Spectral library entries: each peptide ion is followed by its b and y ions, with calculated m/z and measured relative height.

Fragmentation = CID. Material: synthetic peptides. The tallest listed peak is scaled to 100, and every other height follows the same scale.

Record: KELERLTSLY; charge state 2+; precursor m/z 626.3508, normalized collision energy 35
182.0812	3	y1
258.1448	4	b2
295.1652	7	y2
328.6899	1	b5++
371.2289	4	b3
376.7187	1	y6++
382.1973	2	y3
385.2320	1	b6++
435.7558	5	b7++
479.2718	17	b8++
483.2449	4	y4
497.7820	1	y8++
500.2715	4	b4
535.8138	100	b9++
562.3033	1	y9++
596.3290	2	y5
656.3726	6	b5
752.4301	12	y6
769.4567	11	b6
870.5043	14	b7
881.4727	12	y7
957.5364	6	b8
994.5568	37	y8
1070.6205	9	b9
1123.5994	39	y9

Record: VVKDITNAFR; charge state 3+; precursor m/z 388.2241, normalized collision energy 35
175.1190	3	y1
197.1159	1	y3++
199.1441	16	b2
254.1373	7	y4++
278.1787	1	b5++
304.6612	5	y5++
322.1874	17	y2
327.2391	1	b3
328.7025	17	b6++
361.2032	1	y6++
393.2245	9	y3
418.7167	1	y7++
421.2425	4	b8++
442.2660	1	b4
482.7642	100	y8++
494.7767	1	b9++
507.2674	26	y4
532.2984	20	y9++
555.3501	4	b5
608.3151	1	y5
656.3978	4	b6
721.3992	1	y6
770.4407	1	b7
836.4261	1	y7
841.4778	1	b8

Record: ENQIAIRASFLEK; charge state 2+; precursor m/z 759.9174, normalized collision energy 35
244.0928	10	b2
276.1554	11	y2
372.1514	18	b3
389.2395	17	y3
413.2325	5	b7++
425.7427	3	y7++
448.7511	2	b8++
482.2847	21	y8++
485.2354	8	b4
492.2671	9	b9++
536.3079	28	y4
556.2725	17	b5
565.8013	9	b10++
574.3453	12	y10++
622.3433	18	b11++
623.3399	19	y5
638.3746	37	y11++
669.3566	10	b6
686.8646	21	b12++
694.3770	20	y6
695.3961	100	y12++
825.4577	28	b7
850.4781	51	y7
896.4948	15	b8
963.5622	38	y8
983.5269	26	b9
1034.5994	87	y9
1130.5953	55	b10
1147.6833	33	y10
1243.6793	63	b11
1275.7419	8	y11
1372.7219	70	b12
1389.7849	7	y12